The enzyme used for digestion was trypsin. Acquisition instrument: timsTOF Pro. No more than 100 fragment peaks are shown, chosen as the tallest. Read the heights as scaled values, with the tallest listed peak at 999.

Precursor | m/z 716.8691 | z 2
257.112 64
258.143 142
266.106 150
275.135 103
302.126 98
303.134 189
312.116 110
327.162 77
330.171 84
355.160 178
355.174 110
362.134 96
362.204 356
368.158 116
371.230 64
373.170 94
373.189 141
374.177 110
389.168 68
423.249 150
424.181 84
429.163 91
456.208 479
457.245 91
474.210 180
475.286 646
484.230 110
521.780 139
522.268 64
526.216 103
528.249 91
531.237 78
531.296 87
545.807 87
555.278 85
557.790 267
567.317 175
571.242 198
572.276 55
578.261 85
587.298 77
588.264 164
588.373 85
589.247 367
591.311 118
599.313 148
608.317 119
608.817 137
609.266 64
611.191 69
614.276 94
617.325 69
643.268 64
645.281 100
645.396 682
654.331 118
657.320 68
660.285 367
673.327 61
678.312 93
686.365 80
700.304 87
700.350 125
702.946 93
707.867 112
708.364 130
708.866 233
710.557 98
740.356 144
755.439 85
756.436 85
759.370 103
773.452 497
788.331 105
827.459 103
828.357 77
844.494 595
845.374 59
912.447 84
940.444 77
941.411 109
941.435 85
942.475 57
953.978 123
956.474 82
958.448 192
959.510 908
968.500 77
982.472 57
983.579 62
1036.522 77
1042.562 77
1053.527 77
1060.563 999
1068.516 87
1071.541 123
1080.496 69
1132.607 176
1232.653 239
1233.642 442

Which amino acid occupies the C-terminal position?
Residue: lysine (K).

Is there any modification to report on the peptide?
No, nothing to report.

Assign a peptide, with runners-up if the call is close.
  AETATDAQGLLSQK: 0.99

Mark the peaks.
[(258.143, "y2-17"), (355.160, "b4-18"), (362.204, "y3"), (371.230, "int GLLS"), (373.170, "b4"), (389.168, "int TATD"), (456.208, "b5-18"), (475.286, "y4"), (521.780, "y10-18^2+"), (522.268, "y10-17^2+"), (557.790, "y11-17^2+"), (571.242, "b6-18"), (588.373, "y5"), (589.247, "b6"), (608.317, "y12-17^2+"), (608.817, "y12-17^2+ M+1"), (645.396, "y6"), (660.285, "b7"), (707.867, "precursor-18^2+"), (708.364, "precursor-17^2+"), (755.439, "y7-18"), (756.436, "y7-17"), (773.452, "y7"), (788.331, "b8"), (827.459, "y8-17"), (844.494, "y8"), (845.374, "b9"), (940.444, "b10-18"), (941.411, "b10-17"), (942.475, "y9-17"), (958.448, "b10"), (959.510, "y9"), (1042.562, "y10-18"), (1053.527, "b11-18"), (1060.563, "y10"), (1071.541, "b11"), (1232.653, "y12")]

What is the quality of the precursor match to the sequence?
Calculated m/z 716.8675 implies an error of +2.2 ppm.